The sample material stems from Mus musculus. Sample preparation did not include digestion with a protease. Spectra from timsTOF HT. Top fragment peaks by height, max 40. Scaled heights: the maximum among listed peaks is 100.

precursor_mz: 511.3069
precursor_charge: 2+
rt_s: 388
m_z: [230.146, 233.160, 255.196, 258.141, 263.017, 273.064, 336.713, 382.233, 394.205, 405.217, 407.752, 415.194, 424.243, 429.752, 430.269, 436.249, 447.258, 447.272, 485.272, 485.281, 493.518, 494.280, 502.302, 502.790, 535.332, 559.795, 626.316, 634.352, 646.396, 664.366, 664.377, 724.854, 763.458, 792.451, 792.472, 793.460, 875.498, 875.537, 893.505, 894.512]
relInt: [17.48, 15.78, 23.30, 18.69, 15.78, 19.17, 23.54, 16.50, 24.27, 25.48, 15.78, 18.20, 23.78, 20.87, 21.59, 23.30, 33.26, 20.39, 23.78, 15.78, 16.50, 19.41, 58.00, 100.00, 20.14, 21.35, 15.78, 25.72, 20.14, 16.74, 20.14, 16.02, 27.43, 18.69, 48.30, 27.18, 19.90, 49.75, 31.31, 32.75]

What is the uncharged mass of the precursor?
Applying (m/z − 1.00728) × 2 yields 1020.599 Da.

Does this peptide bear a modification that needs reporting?
None.

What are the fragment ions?
535.332 = y4; 664.366 = y5 +E; 792.451 = y6 +K; 893.505 = y7 +T; 447.258 = y7++; 230.146 = b2 +KT; 875.537 = b7; 875.498 = y7-H2O; 429.752 = b7-NH3++; 502.302 = precursor-H2O++; 502.790 = precursor-NH3++; 894.512 = y7 isotope

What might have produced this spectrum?
KTKEKFLQ
Certainty: fairly high

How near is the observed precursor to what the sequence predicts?
Theoretical m/z 511.3057; mass error +2.4 ppm.

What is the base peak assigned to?
For m/z 502.790, the assignment is precursor-NH3++: the whole peptide after loss of ammonia.

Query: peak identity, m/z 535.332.
mz=535.332; ion=y4; description=the last 4 residues (KFLQ), charge 1+